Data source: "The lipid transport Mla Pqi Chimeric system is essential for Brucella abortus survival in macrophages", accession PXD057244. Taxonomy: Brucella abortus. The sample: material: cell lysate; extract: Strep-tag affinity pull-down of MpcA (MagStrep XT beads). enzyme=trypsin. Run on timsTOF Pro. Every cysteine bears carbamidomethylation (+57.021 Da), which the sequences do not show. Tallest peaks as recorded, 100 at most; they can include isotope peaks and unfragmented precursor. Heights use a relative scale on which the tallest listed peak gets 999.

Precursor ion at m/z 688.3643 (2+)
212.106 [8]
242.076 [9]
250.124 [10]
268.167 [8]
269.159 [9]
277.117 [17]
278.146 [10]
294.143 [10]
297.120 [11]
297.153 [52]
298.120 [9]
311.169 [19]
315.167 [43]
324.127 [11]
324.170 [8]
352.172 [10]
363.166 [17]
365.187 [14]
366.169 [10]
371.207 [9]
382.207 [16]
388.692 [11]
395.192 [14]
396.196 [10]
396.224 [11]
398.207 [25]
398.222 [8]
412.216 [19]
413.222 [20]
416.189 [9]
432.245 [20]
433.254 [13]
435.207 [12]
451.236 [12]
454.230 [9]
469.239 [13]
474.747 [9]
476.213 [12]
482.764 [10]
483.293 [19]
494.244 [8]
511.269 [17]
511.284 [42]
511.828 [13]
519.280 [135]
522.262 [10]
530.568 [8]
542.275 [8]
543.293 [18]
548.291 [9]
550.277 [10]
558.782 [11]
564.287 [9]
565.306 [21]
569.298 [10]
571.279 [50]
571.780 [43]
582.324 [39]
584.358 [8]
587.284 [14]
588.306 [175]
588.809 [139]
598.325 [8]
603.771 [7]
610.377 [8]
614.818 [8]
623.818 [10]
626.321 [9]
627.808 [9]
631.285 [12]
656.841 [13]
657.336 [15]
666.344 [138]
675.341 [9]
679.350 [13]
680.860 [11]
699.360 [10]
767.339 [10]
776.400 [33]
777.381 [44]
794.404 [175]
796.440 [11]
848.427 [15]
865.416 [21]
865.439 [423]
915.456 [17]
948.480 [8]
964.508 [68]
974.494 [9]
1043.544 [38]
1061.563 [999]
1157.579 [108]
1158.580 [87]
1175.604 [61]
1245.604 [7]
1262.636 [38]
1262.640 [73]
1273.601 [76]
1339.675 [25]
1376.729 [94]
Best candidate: ISNPVAQFSGLDK - secure
PTMs: none
Matched intensity: 69%
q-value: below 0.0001
Protein's organism: Brucella abortus
Neutral mass: 1374.714 Da
Fragment annotation: int. PVA (268.167); b3-H2O (297.153); int. NPV (311.169); b3 (315.167); int. QFS (363.166); int. NPVA (382.207); b4-NH3 (395.192); int. PVAQ (396.224); b4 (412.216); y4 (432.245); a5 (483.293); b5 (511.284); y5 (519.280); int. PVAQF (543.293); b6 (582.324); y11²⁺ (588.306); y11²⁺ iso1 (588.809); y6 (666.344); y7-H2O (776.400); y7-NH3 (777.381); y7 (794.404); y8 (865.439); y9 (964.508); y10-H2O (1043.544); y10 (1061.563); y11 (1175.604); y12-NH3 (1245.604); y12 (1262.636)